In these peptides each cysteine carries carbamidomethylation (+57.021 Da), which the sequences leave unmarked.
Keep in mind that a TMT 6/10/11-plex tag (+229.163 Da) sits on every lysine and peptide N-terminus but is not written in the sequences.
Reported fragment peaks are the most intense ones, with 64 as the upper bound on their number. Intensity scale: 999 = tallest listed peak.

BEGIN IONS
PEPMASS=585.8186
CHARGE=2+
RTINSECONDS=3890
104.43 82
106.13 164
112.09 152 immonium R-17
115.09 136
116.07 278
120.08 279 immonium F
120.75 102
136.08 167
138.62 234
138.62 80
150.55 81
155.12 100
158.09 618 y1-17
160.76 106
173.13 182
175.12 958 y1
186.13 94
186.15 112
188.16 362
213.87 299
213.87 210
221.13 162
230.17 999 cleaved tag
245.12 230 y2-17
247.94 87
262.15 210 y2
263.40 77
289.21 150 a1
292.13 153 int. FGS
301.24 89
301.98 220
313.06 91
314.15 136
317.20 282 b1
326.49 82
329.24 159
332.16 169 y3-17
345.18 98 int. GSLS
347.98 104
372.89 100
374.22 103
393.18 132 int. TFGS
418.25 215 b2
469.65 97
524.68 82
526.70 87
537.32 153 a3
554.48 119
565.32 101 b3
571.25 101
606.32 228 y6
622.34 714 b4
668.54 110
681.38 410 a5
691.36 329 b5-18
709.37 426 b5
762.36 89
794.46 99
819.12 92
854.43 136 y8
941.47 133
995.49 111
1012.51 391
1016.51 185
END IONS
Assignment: STFGSLSSR (very strong)
Modified residues: only the fixed ones
Chemical formula: C47[13C]4H84N13[15N]O17
Error: -1.4 ppm

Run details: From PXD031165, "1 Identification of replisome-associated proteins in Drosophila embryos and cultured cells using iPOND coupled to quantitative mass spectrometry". Sample origin: Drosophila melanogaster. Digestion protease: trypsin. The method of fragmentation was HCD.